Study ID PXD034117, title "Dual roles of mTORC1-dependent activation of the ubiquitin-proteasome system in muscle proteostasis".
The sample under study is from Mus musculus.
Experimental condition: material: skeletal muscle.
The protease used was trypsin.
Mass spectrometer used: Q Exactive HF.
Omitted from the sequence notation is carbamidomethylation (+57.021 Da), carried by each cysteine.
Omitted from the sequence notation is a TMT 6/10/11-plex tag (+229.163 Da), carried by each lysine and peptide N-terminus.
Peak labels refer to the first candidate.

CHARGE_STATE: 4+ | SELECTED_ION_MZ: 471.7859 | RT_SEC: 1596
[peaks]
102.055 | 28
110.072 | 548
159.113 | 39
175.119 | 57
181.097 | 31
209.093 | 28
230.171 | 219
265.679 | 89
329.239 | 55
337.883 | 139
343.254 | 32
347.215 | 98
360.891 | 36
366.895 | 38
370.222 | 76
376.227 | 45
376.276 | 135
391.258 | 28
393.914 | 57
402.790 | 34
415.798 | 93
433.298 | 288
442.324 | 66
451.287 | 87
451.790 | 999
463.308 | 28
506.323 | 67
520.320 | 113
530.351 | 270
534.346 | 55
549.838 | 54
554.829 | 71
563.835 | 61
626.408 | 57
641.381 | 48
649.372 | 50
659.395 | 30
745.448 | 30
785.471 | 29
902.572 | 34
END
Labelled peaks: y1 +K = 376.276, y2 +G = 433.298, y3 +P = 530.351, y3(2+) = 265.679, y4 +E = 659.395, b4 = 902.572, b4(2+) = 451.790, b5(2+) +H = 520.320, b5(3+) = 347.215, b6(2+) +S = 563.835, b6(3+) = 376.227, y4-18 = 641.381, b6-18(2+) = 554.829, imm. E = 102.055, imm. H = 110.072, whole tag = 230.171
Candidate sequences:
1. KLSDHSVEPGK (very high)
Elemental formula: C75[13C]12H145N18[15N]3O24; Theoretical neutral mass: 1883.1085 Da; Protein: Titin (Ttn, A2ASS6); Location: 6879-6889; Measured neutral mass: 1883.114 Da; Residues the ladder does not order: K1-D4